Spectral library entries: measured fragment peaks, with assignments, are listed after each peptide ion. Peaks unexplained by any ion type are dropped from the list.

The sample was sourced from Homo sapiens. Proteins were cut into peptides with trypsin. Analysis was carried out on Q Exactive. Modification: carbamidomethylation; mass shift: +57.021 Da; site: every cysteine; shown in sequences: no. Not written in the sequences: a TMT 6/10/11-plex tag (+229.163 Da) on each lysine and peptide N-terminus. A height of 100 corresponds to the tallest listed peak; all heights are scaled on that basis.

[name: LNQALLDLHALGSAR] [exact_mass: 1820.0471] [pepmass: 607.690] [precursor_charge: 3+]
    110.071 82 immonium H
    158.093 8 y1-NH3
    175.119 20 y1
    181.109 9 int(HA-CO)
    209.103 19 int(HA)
    223.155 5 int(LH-CO)
    229.130 7 y2-NH3
    230.170 18 intact tag
    251.150 13 int(LH)
    315.259 7 a1
    322.187 10 int(LHA)
    343.254 16 b1
    366.177 7 int(DLH)
    373.183 9 y4-NH3
    390.209 23 y4
    437.214 5 int(DLHA)
    457.297 30 b2
    486.266 6 y5-NH3
    503.293 50 y5
    557.304 5 y6-NH3
    557.361 19 a3
    585.355 77 b3
    628.397 15 a4
    656.393 96 b4
    694.362 5 y7-NH3
    711.389 65 y7
    741.481 8 a5
    769.477 47 b5
    824.472 22 y8
    882.560 9 b6
    939.500 19 y9
    997.586 68 b7
    1052.584 11 y10
    1110.672 12 b8
    1147.654 100 y11-H2O
Chance of being right: 0.99